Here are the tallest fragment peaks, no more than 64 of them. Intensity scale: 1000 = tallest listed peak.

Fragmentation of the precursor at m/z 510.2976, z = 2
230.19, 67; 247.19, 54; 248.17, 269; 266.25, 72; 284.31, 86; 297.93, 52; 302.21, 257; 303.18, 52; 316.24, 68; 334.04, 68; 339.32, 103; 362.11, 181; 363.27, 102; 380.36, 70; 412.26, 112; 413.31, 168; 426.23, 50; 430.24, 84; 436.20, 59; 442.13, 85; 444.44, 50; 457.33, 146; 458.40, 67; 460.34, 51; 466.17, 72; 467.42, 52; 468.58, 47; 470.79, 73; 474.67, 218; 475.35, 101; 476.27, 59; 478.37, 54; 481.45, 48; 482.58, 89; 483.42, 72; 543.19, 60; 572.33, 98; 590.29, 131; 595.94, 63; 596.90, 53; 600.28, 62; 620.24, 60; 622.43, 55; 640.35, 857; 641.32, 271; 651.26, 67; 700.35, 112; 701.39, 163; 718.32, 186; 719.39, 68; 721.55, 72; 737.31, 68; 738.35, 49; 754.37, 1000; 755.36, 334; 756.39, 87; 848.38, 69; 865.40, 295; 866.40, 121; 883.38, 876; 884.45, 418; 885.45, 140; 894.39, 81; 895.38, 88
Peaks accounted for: y2 +FK(+8) at 302.21; y3 +Q at 430.24; y4 +L at 543.19; y5 +P at 640.35; y6 +N at 754.37; y7 +E at 883.38; y7 2+ at 442.13; b2 +K(+8)E at 266.25; b5 +NPL at 590.29; b6 +Q at 718.32; b7 +F at 865.40; y3-H2O at 412.26; y6-NH3 at 737.31; b2-H2O at 248.17; b3-H2O at 362.11; b5-H2O at 572.33; b6-H2O at 700.35; b6-NH3 at 701.39; b7-NH3 at 848.38; y5 isotope at 641.32; b6 isotope at 719.39; y6 isotope at 755.36; y7 isotope at 884.45
Peptide candidates:
1. K(+8)ENPLQFK(+8), 0.99
Modifications: a heavy SILAC label on K1 and a heavy SILAC label on K8
Share of listed intensity explained: 66%
Bond coverage: 7 of 7
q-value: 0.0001
Precursor neutral mass: 1018.581 Da

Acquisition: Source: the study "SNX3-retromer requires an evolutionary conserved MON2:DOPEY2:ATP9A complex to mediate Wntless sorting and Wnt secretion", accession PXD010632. organism=Homo sapiens. Sample details: strain: RPE-1; material: cell lysate; extract: GFP nanotrap immunoprecipitation; silac channels: GFP (light), GFP-SNX3 (medium), GFP-SNX12 (heavy). Proteolytic enzyme: trypsin. Acquisition: CID on LTQ Orbitrap Velos. Fragment m/z values are accurate only to about 0.5.